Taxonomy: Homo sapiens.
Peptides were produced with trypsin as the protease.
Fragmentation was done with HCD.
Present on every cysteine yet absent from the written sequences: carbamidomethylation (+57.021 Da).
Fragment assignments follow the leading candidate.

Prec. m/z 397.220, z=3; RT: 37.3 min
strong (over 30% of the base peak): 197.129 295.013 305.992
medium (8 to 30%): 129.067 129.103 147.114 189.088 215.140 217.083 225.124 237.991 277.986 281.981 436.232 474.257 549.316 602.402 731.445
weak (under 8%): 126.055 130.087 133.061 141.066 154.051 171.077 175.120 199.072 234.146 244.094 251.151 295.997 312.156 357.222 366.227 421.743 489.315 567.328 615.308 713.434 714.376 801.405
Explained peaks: 147.114 = y1, 234.146 = y2, 489.315 = y4, 602.402 = y5, 731.445 = y6, 366.227 = y6(2+), 129.103 = y1-H2O, 130.087 = y1-NH3, 713.434 = y6-H2O, 357.222 = y6-H2O(2+), 421.743 = y7-H2O(2+), 225.124 = b2-H2O, 312.156 = b3-H2O, 215.140 = a2
Best hit: ELSEELRVSK
Confidence: 99%
Formula: C50H88N14O19
From protein: EPM2A-interacting protein 1 (EPM2AIP1, Q7L775)
Location: 393-402
Stretches of unproven order: E1-E4, R7-V8